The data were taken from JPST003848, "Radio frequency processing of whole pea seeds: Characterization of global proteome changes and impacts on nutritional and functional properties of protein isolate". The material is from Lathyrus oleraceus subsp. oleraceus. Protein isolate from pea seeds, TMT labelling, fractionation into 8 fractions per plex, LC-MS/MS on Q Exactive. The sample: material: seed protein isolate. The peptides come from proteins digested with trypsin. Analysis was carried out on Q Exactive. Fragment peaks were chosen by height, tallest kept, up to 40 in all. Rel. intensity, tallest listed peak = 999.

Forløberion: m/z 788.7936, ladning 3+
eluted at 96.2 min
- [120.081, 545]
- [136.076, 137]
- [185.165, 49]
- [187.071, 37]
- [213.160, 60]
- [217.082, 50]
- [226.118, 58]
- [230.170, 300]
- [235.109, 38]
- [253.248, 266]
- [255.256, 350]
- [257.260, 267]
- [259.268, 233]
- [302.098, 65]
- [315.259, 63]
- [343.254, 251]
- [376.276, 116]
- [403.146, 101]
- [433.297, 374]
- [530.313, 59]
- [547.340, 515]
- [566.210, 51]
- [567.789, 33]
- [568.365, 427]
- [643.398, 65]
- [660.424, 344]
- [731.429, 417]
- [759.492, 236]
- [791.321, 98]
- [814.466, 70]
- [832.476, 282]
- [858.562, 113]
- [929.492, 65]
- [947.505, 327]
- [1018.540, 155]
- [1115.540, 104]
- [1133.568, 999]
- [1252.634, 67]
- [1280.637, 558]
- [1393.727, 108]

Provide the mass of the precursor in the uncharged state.
Neutral mass = 3 × (m/z − 1.00728) = 2363.359 Da.

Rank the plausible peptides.
(+229.16)-LPQYTDADFILVVLNGK(+229.16) [0.99]

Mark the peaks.
1133.568 b(8), 1280.637 b(9), 120.081 Imm-F, 547.340 y(3), 568.365 b(3), 731.429 b(4), 433.297 y(2), 660.424 y(4), 947.505 b(6), 230.170 tag ion, 832.476 b(5), 343.254 b(1), 759.492 y(5), 1018.540 b(7), 136.076 Imm-Y, 376.276 y(1), 858.562 y(6), 1393.727 b(10), 403.146 internal TDAD, 814.466 b(5)-H2O, 1252.634 a(9), 302.098 internal DAD, 643.398 y(4)-NH3, 929.492 b(6)-H2O, 315.259 a(1), 213.160 internal LV, 530.313 y(3)-NH3, 226.118 internal PQ, 217.082 internal TD, 185.165 internal LV-CO, 187.071 internal DA